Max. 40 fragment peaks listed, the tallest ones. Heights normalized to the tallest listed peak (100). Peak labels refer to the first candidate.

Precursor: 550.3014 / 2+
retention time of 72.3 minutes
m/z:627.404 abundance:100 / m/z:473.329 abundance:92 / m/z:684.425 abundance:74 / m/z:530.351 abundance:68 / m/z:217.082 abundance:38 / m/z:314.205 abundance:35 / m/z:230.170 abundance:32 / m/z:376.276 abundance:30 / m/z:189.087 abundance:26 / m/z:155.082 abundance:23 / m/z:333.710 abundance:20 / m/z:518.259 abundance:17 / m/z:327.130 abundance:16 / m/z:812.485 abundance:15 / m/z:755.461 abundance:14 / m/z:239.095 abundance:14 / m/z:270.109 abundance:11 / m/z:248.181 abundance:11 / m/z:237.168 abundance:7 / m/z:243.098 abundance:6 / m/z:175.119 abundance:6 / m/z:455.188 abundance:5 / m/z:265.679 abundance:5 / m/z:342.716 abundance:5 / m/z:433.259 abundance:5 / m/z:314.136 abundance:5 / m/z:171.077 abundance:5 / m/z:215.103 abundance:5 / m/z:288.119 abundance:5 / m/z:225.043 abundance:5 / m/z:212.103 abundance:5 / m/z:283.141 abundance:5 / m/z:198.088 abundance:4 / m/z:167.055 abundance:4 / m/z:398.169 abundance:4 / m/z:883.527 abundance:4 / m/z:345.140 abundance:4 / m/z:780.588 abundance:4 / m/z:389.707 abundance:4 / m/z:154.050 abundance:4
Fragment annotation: y1 +K(+229.16) = 376.276, y2 +P = 473.329, y3 +G = 530.351, y4 +P = 627.404, y5 +G = 684.425, y5++ = 342.716, y6 +A = 755.461, y7 +G = 812.485, y8 +A = 883.527, b2 +SE = 217.082, b3 +A = 288.119, b4 +G = 345.140, b3-H2O = 270.109, b4-H2O = 327.130, b5-H2O = 398.169, b6-H2O = 455.188, a2 = 189.087, internal-GP = 155.082, internal-GPG = 212.103, internal-GAGP = 283.141, intact tag = 230.170
Possible sequences: {"SEAGAGPGPK(+229.16)": "99%"}
Molecular formula: C44[13C]4H79N12[15N]O16
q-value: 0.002
Protein: Immortalization up-regulated protein (IMUP, Q9GZP8)
Residues: 37-46
Neutral mass: 1098.588 Da

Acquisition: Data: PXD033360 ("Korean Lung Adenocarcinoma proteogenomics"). Species of origin: Homo sapiens. Cryo-pulverized tissue lysed in 8 M urea, reduced, alkylated, LysC/trypsin digested, TMT 10-plex labelled, high-pH reversed-phase fractionated (24 fractions), nanoLC C18 50 cm, 180 min gradient, Q Exactive DDA HCD. Sample conditions: material: lung tissue; clinical group: never-smoker lung adenocarcinoma without EGFR or ALK alteration; extract: tryptic peptides, high-pH reversed-phase fraction, global proteome; fraction: 9. Protein cleavage by trypsin. For these measurements the instrument was Q Exactive and fragmentation was done by HCD.